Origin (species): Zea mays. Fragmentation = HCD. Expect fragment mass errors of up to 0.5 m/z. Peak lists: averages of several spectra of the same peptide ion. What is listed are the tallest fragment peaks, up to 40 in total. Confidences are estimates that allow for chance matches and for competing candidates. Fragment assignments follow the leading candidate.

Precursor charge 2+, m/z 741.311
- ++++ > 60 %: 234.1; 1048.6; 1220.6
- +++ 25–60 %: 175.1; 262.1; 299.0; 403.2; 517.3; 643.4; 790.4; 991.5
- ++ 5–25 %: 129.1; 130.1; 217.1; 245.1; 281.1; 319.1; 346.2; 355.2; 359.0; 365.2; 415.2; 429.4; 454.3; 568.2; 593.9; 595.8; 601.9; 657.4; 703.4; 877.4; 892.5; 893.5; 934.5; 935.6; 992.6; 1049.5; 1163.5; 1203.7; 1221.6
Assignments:
175.1 → y1
234.1 → a2
245.1 → b2-NH3
262.1 → b2
319.1 → b3
346.2 → y3
403.2 → y4
517.3 → y5
601.9 → y13-H2O(2+)
703.4 → y6
790.4 → y7
877.4 → y8
934.5 → y9
935.6 → y9 isotope
991.5 → y10
992.6 → y10 isotope
1048.6 → y11
1049.5 → y11 isotope
1163.5 → y12
1220.6 → y13
1221.6 → y13 isotope
Top hit: NFGDGGGSSWNGGNR, 99%
Bond coverage: 12 of 14